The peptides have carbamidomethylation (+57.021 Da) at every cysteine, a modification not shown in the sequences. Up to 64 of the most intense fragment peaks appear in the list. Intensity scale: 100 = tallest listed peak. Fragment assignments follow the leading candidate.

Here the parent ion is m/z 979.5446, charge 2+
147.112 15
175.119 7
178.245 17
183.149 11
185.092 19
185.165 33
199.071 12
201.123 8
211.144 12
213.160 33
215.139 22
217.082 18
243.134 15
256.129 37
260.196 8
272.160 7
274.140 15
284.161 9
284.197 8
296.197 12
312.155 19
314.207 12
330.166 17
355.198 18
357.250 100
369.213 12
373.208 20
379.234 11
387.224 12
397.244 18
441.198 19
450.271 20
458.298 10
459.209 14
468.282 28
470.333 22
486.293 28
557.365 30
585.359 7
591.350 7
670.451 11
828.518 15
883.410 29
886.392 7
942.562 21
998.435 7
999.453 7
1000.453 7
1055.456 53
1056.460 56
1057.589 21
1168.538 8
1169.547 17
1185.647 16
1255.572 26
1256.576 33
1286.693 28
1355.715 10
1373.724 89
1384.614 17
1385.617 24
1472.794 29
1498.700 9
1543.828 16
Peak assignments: y1+ (147.112); y2+ (260.196); y3+ (357.250); y4+ (470.333); y5+ (557.365); y6+ (670.451); y8+ (828.518); y9+ (942.562); y10+ (1057.589); y11+ (1185.647); y12+ (1286.693); y13+ (1373.724); y14+ (1472.794); y15+ (1543.828); b2+ (213.160); b3+ (314.207); b5+ (486.293); b6+ (585.359); y13-H2O+ (1355.715); b3-H2O+ (296.197); b4-H2O+ (397.244); b5-H2O+ (468.282); a2+ (185.165); a5+ (458.298); int(LP-CO) (183.149); int(VT) (201.123); int(LP) (211.144); int(TL) (215.139); int(TTA-H2O) (256.129); int(TAV) (272.160); int(TTA) (274.140); int(VTTA) (373.208)
Possible sequences:
1. LVTTAVSTQDNGTLSLPLK, firm, 99%
Modified residues: none | Molecular formula: C85H148N22O30 | Backbone bonds with an ion: 16 of 18 | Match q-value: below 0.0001

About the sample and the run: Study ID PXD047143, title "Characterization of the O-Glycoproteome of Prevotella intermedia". Source organism: Prevotella intermedia ATCC 25611 = DSM 20706. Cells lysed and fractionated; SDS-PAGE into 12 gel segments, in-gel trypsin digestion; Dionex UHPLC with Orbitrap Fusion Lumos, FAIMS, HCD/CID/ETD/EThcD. Recorded for this sample: strain: ATCC 25611. Peptides were produced with trypsin as the protease. Instrument = Orbitrap Fusion Lumos.